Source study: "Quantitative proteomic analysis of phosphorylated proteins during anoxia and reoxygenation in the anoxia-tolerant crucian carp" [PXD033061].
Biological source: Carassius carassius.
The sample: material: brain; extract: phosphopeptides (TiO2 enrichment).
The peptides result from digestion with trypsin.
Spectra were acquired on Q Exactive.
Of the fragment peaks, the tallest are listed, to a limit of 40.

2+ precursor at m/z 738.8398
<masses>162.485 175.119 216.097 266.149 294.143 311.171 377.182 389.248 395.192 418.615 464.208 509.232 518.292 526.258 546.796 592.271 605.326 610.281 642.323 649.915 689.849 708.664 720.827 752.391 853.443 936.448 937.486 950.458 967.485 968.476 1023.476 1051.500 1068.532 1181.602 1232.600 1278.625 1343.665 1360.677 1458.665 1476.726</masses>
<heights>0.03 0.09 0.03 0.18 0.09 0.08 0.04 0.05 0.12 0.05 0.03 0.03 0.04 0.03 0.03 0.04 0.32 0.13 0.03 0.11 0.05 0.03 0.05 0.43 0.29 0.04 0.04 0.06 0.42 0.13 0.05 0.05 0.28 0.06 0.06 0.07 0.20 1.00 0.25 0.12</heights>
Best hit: QS(ph)LTNTFSETLR
Probability: 99%
Lower-ranked matches: none in contention
Modifications: phosphorylation on S2
Formula: C59H98N17O25P
Mass error: -0.5 ppm
Cleavages seen: 9 of 11
Measured neutral mass: 1475.665 Da
Termini: one end was not made by the enzyme
Peaks accounted for: 175.119 y1; 389.248 y3; 518.292 y4; 605.326 y5; 752.391 y6; 853.443 y7; 967.485 y8; 1068.532 y9; 1181.602 y10; 950.458 y8-NH3; 1051.500 y9-NH3; 311.171 b3-H3PO4; 526.258 b5-H3PO4; 689.849 precursor-H3PO4++; 216.097 int(TN)